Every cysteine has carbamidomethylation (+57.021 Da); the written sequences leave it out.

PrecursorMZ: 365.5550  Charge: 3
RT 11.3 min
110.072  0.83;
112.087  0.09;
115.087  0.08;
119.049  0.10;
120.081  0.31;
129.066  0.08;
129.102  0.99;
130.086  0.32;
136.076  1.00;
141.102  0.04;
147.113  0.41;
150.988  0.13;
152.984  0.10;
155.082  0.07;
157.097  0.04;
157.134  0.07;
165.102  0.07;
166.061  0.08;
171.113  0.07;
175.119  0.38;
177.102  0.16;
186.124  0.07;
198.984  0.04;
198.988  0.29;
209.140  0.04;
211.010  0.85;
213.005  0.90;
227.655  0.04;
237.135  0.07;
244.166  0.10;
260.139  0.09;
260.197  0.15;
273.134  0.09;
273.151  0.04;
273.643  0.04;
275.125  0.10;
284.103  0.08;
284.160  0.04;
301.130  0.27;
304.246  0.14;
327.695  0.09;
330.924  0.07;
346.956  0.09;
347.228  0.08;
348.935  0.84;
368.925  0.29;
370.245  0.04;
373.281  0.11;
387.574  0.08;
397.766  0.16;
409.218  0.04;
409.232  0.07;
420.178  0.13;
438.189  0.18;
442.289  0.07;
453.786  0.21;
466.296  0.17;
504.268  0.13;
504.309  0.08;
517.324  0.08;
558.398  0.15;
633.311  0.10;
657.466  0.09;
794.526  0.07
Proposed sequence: YHHVGKLLK
How sure: 99%
Elemental formula: C52H83N15O11; Precursor mass error: +3.2 ppm; Share of listed intensity explained: 42%; Taxon: Homo sapiens; Precursor neutral mass: 1093.643 Da; Stretches of unproven order: G5-K6
Annotation: 136.08 is Imm-Y, 129.10 is y1-H2O, 110.07 is Imm-H, 147.11 is y1, 130.09 is y1-NH3, 301.13 is b2, 438.19 is b3, 466.30 is y8^2, 397.77 is y7^2, 558.40 is y5, 260.20 is y2, 420.18 is b3-H2O, 373.28 is y3, 273.13 is a2, 657.47 is y6, 794.53 is y7, 409.23 is b7-H2O^2

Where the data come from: Species: Homo sapiens. The sample: strain: HEK293; material: cells; fraction: 06. Digestion: trypsin. Frag. method: HCD.